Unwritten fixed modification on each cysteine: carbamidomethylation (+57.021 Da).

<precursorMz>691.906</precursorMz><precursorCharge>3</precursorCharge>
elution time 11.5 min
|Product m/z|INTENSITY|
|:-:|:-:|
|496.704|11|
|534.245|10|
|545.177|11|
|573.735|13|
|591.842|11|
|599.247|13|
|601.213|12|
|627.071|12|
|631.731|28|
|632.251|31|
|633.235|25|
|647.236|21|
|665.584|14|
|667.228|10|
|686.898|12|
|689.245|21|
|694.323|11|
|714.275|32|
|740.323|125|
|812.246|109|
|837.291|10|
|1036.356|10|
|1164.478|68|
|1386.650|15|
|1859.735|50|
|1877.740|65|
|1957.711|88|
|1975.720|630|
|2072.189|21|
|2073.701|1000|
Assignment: RES(ph)EDDPES(ph)EPDDHEK - 0.90
Intensity explained: 57%; Measured neutral mass: 2072.696 Da; Residues whose order the peaks leave open: R1-D5, P7-E8, S9-E10, P11-K16
Assignments: prec+ 2073.701, y6+ 740.323, b6+ 812.246, y10-H3PO4+ 1164.478, b6-H3PO4+ 714.275, y10++ 631.731, y11++ 689.245, b5-H3PO4+ 599.247, y8+ 1036.356, b11-H3PO4++ 667.228

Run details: The sample was sourced from Homo sapiens. Conditions of this sample: strain: HEK293T; material: cell lysate; extract: TiO2 phosphopeptide enrichment. Enzymatic digestion was performed using trypsin.